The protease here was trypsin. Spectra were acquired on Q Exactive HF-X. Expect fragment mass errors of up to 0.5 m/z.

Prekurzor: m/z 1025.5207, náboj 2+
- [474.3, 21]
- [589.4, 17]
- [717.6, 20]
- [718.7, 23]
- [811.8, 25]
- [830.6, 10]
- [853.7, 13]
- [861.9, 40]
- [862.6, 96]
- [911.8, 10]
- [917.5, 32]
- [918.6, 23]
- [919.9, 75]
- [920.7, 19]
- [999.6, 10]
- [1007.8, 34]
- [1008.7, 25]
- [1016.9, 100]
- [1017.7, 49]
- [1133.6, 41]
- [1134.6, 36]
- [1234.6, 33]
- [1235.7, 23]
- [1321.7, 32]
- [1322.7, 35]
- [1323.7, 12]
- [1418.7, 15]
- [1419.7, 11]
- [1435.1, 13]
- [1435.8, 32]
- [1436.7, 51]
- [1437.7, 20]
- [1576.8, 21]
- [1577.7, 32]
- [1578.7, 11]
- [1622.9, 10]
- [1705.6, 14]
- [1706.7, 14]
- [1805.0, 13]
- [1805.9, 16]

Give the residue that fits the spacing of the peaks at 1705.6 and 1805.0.
A residue mass of 99.1, that of valine (V), matches the observed gap of 99.4.

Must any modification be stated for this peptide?
Negative.

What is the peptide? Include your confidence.
VIDTWNSTSESLKDEVVK
How sure: 99%
Competing matches: -

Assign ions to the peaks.
474.3 is y4 | 589.4 is y5 | 717.6 is y6 | 718.7 is y13(2+) | 811.8 is y14(2+) | 830.6 is y7 | 861.9 is y15(2+) | 917.5 is b8 or y8 | 919.9 is y16(2+) | 1016.9 is precursor-H2O(2+) | 1133.6 is y10 or b10 | 1234.6 is y11 | 1235.7 is y11+i | 1321.7 is y12 | 1418.7 is y13-NH3 | 1419.7 is y13-NH3+i | 1435.8 is y13 | 1576.8 is b14 | 1705.6 is b15 | 1706.7 is b15+i | 1805.0 is b16 | 1805.9 is b16+i

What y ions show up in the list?
y4, y5, y6, y7, y11, y12, y13, y14, y15 and y16.